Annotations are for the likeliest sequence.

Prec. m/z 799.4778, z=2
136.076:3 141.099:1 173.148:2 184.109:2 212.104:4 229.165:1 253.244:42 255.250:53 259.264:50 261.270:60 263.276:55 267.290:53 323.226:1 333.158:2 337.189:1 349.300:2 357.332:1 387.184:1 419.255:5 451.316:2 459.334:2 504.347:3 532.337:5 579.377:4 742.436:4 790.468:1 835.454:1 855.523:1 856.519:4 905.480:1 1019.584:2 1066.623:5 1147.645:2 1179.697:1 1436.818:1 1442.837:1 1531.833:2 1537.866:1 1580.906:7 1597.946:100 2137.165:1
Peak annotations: imm Y = 136.076, b1 = 419.255, y1 = 451.316, a2 = 504.347, b2 = 532.337, y2 = 579.377, y3 = 742.436, precursor-H2O(2+) = 790.468, y4 = 855.523, b5 = 856.519, b6 = 1019.584, y6 = 1066.623, b7 = 1147.645, y7 = 1179.697, precursor = 1597.946
Assignment: [+304.2071]-NLPNLYQK[+304.2071] 0.90
Modifications: a TMTpro tag on the N-terminus and a TMTpro tag on K8; Chemical formula: C61[13C]14H122N14[15N]4O19; Mass error: -4.6 ppm; Backbone bonds with an ion: 6 of 7; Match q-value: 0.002; Order not fixed by the main ion series: P3-N4

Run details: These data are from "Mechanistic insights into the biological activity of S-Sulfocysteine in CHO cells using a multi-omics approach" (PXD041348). Sample species: Cricetulus griseus. Proteins were subjected to digestion with trypsin. Recorded on timsTOF Pro.